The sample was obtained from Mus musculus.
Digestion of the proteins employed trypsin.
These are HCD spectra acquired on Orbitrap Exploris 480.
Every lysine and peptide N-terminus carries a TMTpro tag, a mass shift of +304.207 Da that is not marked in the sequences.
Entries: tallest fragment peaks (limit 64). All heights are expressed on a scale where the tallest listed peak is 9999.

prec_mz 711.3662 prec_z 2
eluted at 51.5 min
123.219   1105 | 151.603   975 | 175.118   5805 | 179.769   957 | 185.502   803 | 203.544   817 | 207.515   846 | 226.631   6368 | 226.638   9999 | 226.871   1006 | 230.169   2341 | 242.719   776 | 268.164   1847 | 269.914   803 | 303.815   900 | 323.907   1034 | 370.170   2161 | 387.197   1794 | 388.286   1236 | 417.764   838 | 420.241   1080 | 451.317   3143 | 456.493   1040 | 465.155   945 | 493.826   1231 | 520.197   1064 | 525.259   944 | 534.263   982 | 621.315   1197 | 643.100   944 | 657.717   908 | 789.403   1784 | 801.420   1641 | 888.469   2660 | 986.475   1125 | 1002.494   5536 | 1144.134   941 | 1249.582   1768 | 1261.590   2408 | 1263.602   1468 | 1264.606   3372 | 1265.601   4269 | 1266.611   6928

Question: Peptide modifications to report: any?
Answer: None to report.

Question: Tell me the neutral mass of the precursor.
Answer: 1420.718 Da = 2 × (m/z − 1.00728).

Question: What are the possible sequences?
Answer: DNSPAVFPDR (prob. 0.99)

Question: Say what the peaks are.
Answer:
mz,ion
175.118,y1+
268.164,int PAV
370.170,y3-NH3+
387.197,y3+
420.241,b1+
621.315,b3+
789.403,b5+
801.420,y7+
888.469,b6+
1002.494,y9+

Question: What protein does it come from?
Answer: RNA polymerase II subunit A C-terminal domain phosphatase (Ctdp1, Q7TSG2), residues 728 to 737.

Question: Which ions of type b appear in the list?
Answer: b1, b3, b5 and b6.

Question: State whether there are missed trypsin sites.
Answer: Zero.

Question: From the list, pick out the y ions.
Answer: y1, y3, y7 and y9.